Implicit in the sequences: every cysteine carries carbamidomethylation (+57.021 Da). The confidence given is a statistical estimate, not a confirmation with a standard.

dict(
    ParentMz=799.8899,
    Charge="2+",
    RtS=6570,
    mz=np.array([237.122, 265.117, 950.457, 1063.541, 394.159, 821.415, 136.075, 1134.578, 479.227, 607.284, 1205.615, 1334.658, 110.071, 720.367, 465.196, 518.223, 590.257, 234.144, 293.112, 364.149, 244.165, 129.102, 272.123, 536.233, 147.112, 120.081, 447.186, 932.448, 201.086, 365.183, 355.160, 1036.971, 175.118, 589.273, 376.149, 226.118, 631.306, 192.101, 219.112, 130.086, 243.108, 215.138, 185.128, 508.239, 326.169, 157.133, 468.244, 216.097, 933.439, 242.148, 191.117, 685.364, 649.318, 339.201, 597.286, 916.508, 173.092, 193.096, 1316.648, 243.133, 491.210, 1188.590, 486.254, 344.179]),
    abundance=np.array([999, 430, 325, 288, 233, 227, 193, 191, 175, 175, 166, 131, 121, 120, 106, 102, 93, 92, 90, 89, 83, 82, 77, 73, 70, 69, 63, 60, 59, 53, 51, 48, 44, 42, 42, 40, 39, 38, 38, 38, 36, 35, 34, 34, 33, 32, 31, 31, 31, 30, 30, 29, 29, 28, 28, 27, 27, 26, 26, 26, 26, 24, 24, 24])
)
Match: TYEAALETIQNMSK, 99%
Mods: none
Elemental formula: C68H111N17O25S
Intensity explained: 87%
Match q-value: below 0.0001
Order not fixed by the main ion series: T1-Y2
Fragment matches:
y1-H2O 129.102
y1-NH3 130.086
Imm-Y 136.075
y1 147.112
internal-AL-CO 157.133
internal-EA-CO 173.092
internal-AL 185.128
internal-EA 201.086
internal-TI 215.138
y2 234.144
a2 237.122
internal-IQ 242.148
internal-QN 243.108
internal-LE 243.133
b2 265.117
internal-EAA 272.123
internal-YE 293.112
internal-LET-H2O 326.169
internal-LET 344.179
internal-YEA 364.149
y3 365.183
b3-H2O 376.149
b3 394.159
b4-H2O 447.186
b4 465.196
y4 479.227
a5 508.239
b5-H2O 518.223
b5 536.233
y5-H2O 589.273
y5-NH3 590.257
y5 607.284
b6-H2O 631.306
b6 649.318
y6 720.367
y7 821.415
y8-H2O 932.448
y8-NH3 933.439
y8 950.457
y9 1063.541
y10 1134.578
y11-NH3 1188.590
y11 1205.615
y12-H2O 1316.648
y12 1334.658

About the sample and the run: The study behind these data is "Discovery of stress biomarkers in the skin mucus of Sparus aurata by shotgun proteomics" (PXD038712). The sample was taken from Sparus aurata. Experimental condition: material: skin mucus; treatment: hypoxia. Cleaved with trypsin. Instrument for these spectra: Q Exactive.